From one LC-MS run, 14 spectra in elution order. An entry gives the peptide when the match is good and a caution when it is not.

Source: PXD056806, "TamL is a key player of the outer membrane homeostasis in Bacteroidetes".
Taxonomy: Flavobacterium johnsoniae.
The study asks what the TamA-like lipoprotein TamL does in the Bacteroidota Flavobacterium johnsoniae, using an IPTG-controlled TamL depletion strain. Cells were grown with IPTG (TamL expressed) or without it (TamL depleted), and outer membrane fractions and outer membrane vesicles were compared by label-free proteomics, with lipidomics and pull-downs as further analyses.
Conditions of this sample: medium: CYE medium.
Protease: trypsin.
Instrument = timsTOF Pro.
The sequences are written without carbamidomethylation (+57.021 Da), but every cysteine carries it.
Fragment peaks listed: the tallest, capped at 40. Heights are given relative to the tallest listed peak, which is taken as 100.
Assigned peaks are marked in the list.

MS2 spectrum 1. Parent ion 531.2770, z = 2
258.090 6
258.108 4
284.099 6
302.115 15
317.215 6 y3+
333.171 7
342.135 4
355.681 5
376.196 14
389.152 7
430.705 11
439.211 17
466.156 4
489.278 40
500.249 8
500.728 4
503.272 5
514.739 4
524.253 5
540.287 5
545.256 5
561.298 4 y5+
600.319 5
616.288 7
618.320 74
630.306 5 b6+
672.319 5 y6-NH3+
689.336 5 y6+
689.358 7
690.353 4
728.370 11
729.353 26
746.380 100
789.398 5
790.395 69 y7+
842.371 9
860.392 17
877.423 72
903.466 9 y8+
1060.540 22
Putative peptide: GTITQEDVAK
Probability correct: 0.99
Competing matches: none
Backbone bonds with an ion: 6 of 9

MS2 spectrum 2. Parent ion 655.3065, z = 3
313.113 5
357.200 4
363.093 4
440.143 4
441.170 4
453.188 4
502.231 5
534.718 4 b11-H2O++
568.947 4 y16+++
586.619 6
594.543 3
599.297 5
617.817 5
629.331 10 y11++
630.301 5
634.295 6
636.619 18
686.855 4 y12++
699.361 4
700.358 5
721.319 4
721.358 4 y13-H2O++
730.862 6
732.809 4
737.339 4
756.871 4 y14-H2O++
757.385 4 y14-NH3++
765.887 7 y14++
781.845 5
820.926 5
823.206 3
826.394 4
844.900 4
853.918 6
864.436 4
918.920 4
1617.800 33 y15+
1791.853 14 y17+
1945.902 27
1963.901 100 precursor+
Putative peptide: GDSSSASDNKHM[Oxidation]VEVAVSK
Probability correct: 0.90
Competing matches: none
Backbone bonds with an ion: 6 of 18
Organism: Flavobacterium johnsoniae

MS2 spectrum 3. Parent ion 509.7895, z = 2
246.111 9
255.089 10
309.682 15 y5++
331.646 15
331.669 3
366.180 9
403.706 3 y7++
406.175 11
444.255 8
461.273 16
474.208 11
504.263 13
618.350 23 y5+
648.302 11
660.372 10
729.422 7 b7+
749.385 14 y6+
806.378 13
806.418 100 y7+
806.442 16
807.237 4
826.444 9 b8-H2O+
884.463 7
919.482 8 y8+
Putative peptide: VIGMSLKDR
Probability correct: 0.99
Competing matches: none
Backbone bonds with an ion: 5 of 8

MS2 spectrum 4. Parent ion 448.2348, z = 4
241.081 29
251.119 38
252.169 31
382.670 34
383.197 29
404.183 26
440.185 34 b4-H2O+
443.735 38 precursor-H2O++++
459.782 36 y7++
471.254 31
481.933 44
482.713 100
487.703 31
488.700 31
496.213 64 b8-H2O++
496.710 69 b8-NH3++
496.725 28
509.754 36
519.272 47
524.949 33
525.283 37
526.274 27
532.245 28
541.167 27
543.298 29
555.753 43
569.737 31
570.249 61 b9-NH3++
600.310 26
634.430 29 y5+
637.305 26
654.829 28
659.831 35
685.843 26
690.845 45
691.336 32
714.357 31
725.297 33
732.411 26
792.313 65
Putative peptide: QAEEEREHFLKVFK
Probability correct: 0.60
Competing matches: none of these (0.40)

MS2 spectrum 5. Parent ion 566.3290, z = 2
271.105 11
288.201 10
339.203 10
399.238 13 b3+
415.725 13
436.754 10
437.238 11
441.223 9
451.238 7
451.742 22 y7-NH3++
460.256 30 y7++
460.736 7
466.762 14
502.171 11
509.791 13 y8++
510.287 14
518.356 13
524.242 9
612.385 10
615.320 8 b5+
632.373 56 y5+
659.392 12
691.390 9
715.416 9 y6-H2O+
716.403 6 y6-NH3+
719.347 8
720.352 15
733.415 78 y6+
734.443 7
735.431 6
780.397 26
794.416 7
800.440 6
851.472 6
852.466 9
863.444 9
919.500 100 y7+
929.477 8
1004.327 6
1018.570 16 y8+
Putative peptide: IVWTDKLTR
Probability correct: 0.99
Competing matches: none
Backbone bonds with an ion: 5 of 8
Organism: Flavobacterium johnsoniae

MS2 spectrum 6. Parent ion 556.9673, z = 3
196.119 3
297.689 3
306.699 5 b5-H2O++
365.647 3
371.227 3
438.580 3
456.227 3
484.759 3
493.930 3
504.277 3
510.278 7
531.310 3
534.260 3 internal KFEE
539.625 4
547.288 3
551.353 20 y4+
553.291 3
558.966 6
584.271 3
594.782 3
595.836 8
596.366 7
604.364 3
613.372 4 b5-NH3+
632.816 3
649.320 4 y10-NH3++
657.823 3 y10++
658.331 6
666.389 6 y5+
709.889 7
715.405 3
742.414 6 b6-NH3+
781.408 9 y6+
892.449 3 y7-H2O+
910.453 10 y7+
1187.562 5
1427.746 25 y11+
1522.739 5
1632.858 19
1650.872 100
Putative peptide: QILKFEEDDLKYK
Probability correct: 0.99
Competing matches: none
Backbone bonds with an ion: 6 of 12
Organism: Flavobacterium johnsoniae

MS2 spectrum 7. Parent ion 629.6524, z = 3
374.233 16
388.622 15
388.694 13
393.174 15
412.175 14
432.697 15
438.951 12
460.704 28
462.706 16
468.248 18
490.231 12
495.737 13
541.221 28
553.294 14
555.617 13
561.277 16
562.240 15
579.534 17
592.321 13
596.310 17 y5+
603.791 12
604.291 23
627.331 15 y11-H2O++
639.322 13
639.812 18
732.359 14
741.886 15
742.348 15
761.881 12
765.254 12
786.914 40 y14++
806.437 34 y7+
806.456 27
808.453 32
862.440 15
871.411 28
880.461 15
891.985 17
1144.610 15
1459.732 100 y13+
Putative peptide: DAQIGMQHSIPISTNFK
Probability correct: 0.90
Competing matches: none
Backbone bonds with an ion: 4 of 16

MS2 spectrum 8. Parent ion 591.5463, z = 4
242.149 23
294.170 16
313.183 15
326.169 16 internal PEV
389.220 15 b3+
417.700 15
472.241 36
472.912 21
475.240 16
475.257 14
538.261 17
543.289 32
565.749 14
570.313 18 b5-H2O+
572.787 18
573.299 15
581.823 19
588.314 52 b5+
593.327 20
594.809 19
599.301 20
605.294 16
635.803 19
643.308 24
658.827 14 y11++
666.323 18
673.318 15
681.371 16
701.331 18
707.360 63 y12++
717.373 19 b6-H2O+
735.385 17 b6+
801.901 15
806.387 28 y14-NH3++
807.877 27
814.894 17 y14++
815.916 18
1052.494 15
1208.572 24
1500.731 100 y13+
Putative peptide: QFLQAFQSPEVEKAAEHEFK
Probability correct: 0.90
Competing matches: none
Backbone bonds with an ion: 6 of 19
Organism: Flavobacterium johnsoniae

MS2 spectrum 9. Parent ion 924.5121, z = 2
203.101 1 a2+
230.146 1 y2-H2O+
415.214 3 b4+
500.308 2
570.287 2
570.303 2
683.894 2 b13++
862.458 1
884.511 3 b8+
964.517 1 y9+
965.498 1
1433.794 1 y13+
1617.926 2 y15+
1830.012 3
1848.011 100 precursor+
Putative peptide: TEIALKDLPQAVSYATK
Probability correct: 0.90
Competing matches: none
Backbone bonds with an ion: 4 of 16

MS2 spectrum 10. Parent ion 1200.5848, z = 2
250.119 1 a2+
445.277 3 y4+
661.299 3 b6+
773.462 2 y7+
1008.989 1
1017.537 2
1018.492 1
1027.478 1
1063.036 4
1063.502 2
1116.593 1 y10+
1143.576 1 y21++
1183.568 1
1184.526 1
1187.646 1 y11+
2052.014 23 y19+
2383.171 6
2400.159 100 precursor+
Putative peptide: NYAPNTGFFNSANTQTNLQLGK
Probability correct: 0.90
Competing matches: none
Backbone bonds with an ion: 7 of 21
Organism: Flavobacterium johnsoniae

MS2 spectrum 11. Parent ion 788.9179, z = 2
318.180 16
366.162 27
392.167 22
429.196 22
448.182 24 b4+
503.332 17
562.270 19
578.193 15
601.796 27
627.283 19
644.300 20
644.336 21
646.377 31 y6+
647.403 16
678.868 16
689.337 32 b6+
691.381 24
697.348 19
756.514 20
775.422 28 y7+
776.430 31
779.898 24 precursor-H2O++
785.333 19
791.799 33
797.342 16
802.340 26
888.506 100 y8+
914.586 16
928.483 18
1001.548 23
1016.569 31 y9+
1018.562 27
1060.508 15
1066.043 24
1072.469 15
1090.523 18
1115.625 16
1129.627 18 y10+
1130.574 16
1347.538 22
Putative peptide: GFNELQIEGSEIIK
Probability correct: 0.90
Competing matches: none
Backbone bonds with an ion: 5 of 13

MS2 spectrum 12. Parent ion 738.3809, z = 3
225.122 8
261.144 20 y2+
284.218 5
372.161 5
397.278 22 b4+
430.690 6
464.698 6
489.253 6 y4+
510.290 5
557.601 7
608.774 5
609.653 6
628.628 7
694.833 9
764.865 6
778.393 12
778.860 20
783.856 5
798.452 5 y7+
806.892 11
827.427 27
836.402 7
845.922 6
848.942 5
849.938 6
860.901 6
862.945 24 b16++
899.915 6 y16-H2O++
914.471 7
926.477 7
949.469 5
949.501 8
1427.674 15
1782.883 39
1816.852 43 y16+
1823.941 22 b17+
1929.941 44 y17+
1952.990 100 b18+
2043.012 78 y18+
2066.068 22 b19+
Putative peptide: AVILPDAVHSDHCPVLVEIE
Probability correct: 0.90
Competing matches: none
Backbone bonds with an ion: 8 of 19

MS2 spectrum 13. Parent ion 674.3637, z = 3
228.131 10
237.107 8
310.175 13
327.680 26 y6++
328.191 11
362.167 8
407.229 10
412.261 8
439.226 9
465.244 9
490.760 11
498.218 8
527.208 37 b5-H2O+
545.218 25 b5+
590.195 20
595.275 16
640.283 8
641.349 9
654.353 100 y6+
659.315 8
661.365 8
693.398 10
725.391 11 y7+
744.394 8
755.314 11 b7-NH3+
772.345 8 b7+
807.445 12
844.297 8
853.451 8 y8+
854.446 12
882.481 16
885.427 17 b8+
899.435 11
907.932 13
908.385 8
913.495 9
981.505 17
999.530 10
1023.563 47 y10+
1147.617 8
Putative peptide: ETENALNILLGQAPGPIDR
Probability correct: 0.65
Competing matches: ETENAINILLGQAPGPIDR (0.25)

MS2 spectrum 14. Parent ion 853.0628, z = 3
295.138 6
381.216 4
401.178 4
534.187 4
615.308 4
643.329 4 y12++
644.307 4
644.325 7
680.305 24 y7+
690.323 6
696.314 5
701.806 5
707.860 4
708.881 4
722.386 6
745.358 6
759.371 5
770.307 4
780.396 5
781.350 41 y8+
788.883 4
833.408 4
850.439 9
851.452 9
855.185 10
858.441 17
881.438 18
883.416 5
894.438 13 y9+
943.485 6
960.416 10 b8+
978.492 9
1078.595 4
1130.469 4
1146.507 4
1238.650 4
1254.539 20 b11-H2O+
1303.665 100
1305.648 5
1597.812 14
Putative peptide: VGNDTYFYPQSFMILTGSNMSGK
Probability correct: 0.60
Competing matches: none of these (0.40)